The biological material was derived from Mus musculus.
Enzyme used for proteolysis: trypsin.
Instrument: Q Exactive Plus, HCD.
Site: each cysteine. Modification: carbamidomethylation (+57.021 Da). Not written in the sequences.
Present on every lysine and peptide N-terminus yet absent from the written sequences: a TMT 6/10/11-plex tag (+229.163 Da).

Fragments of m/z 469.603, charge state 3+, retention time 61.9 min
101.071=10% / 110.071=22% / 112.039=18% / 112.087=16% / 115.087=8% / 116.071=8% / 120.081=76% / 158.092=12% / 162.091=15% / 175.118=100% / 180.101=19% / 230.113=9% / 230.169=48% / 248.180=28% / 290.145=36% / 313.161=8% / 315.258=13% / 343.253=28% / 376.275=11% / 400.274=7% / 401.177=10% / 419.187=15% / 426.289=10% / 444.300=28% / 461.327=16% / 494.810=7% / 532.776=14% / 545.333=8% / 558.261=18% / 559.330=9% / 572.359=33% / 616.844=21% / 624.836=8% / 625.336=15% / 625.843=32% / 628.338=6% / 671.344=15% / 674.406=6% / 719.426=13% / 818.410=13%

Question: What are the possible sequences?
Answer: LTQFLREDR
Probability correct: 99%

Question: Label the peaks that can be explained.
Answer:
101.07: imm. Q
112.09: imm. R-NH3
120.08: imm. F
158.09: y_1-NH3
175.12: y_1
230.11: internal TQ
230.17: tag ion
290.15: y_2
315.26: a_1
343.25: b_1
401.18: y_3-H2O
419.19: y_3
426.29: b_2-H2O
444.30: b_2
494.81: b_6 2+
532.78: y_8 2+
558.26: y_4-NH3
559.33: b_7 2+
572.36: b_3
616.84: b_8 2+
671.34: y_5-NH3
719.43: b_4
818.41: y_6-NH3

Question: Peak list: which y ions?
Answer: y1, y2, y3 and y8.

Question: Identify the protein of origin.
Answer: NEDD8 ultimate buster 1 (Nub1, P54729), residues 11 to 19.

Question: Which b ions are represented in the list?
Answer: b1, b2, b3, b4, b6, b7 and b8.